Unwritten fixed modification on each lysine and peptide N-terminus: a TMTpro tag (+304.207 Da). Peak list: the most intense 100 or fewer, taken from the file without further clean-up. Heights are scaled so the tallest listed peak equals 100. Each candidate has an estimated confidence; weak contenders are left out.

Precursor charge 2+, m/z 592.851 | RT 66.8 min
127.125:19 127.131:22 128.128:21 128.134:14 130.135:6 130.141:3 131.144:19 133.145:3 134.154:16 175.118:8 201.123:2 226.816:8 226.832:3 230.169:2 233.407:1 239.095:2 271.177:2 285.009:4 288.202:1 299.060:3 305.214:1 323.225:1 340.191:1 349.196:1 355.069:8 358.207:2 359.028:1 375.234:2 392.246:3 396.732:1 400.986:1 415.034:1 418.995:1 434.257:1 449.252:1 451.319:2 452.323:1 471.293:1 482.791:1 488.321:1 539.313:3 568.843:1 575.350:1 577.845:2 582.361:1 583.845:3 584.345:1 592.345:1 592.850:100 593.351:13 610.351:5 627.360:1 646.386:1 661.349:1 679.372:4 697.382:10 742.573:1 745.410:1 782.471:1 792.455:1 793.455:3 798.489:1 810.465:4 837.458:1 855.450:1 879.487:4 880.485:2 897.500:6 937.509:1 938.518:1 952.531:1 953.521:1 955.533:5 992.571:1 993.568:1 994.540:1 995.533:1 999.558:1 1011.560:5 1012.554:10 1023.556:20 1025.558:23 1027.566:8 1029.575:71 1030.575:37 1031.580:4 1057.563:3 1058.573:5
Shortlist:
#1 SFASLSLR | almost certain, 99%
Modified residues: only the fixed ones
Calculated monoisotopic mass: 1183.6886 Da
Share of listed intensity explained: 56%
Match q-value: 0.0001
Assignments: 127.13 -> tag reporter; 127.13 -> tag reporter; 128.13 -> tag reporter; 128.13 -> tag reporter; 130.14 -> tag reporter; 130.14 -> tag reporter; 131.14 -> tag reporter; 133.15 -> tag reporter; 134.15 -> tag reporter; 175.12 -> y1; 271.18 -> y2-NH3; 288.20 -> y2; 305.21 -> intact tag; 358.21 -> y3-NH3; 375.23 -> y3; 392.25 -> b1; 471.29 -> y4-NH3; 488.32 -> y4; 539.31 -> b2; 575.35 -> y5; 582.36 -> a3; 583.85 -> prec-H2O++; 584.35 -> prec-H2O++ isotope; 592.85 -> prec++; 593.35 -> prec++ isotope; 610.35 -> b3; 646.39 -> y6; 679.37 -> b4-H2O; 697.38 -> b4; 782.47 -> a5; 792.46 -> b5-H2O; 793.46 -> y7; 810.47 -> b5; 879.49 -> b6-H2O; 880.49 -> b6-H2O isotope; 897.50 -> b6; 992.57 -> b7-H2O; 993.57 -> b7-H2O isotope

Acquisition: Proteolysis: trypsin. The instrument in this experiment was Orbitrap Fusion Lumos.